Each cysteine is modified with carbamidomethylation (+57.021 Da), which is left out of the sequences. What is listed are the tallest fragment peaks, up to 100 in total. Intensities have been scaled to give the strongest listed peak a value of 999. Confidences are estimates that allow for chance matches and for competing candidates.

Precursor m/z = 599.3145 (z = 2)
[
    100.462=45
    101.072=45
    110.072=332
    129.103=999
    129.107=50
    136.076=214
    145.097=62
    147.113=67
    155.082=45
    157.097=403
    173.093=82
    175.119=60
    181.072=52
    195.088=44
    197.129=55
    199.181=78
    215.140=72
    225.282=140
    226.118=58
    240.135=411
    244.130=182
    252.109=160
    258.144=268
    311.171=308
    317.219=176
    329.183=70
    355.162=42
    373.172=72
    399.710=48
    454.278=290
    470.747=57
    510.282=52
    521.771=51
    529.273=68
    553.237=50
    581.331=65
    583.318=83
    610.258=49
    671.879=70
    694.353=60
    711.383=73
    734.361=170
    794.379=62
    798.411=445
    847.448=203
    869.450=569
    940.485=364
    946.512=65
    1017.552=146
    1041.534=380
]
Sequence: [Carbamyl]-ITAASQEHGLK [very likely]
Precursor error: -0.4 ppm
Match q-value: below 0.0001
Residues the ladder does not order: G9-L10
Marked peaks:
imm(Q)	101.07
imm(H)	110.07
a1	129.10
int(TA-CO)	145.10
y1	147.11
int(TA-H2O)	155.08
b1	157.10
int(TA)	173.09
int(HG)	195.09
int(TAA-H2O)	226.12
b2-H2O	240.14
int(TAA)	244.13
b2	258.14
b3-H2O	311.17
y3	317.22
b3	329.18
y7(2+)	399.71
y4	454.28
y9(2+)	470.75
y5	583.32
y6-NH3	694.35
y6	711.38
y7	798.41
y8	869.45
y9	940.49
y10	1041.53

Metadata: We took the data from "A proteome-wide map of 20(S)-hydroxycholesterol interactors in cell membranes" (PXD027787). The sample material stems from Mus musculus. Recorded for this sample: strain: NIH3T3; material: cell lysate; extract: biotinylated 20(S)-hydroxycholesterol probe pulldown. Peptides were generated by digestion with trypsin. Peptides were fragmented with HCD.